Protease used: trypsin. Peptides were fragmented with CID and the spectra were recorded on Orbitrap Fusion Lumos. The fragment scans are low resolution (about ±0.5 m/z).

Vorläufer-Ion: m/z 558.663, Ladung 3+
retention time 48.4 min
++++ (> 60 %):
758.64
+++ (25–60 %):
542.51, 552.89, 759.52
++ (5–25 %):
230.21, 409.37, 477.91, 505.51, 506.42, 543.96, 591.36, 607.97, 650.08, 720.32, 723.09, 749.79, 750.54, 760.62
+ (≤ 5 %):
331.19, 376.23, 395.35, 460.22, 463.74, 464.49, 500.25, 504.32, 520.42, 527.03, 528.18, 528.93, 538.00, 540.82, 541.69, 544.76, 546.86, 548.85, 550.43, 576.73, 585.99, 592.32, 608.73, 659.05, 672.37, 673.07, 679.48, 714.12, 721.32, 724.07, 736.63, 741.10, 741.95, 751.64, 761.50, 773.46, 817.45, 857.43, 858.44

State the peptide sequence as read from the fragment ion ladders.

The precursor is at m/z 558.663, its charge is 3+, and its neutral mass is 1672.967 Da.

y series, C-terminal end first, starting from the mass of water plus a proton (19.018):
y1 376.23: +357.21 = K(+229.16)
y2 504.32: +128.09 = Q
y3 591.36: +87.04 = S
y4 720.32: +128.96 = E
y5 857.43: +137.11 = H
End of the y ladder to MH+: 816.54 = residues not identified by this step

What the steps support is <gap 816.54>HESQK[+229.1629]; they leave the rest open.

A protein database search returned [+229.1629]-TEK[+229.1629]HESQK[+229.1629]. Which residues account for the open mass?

[+229.1629]-TEK[+229.1629] weighs 816.511, for the gap of 816.54.
Its calculated mass is 1672.972 Da, and the precursor gives 1672.967.

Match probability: 99%
Matched peaks: 542.51 b5++ | 552.89 prec-H2O+++ | 591.36 y3 | 477.91 b4++ | 607.97 y6++ | 409.37 b3++ | 720.32 y4 | 460.22 b2 | 376.23 y1 | 504.32 y2 | 672.37 y7++ | 592.32 y3 iso1 | 585.99 b6++ | 857.43 y5 | 721.32 y4 iso1 | 858.44 y5 iso1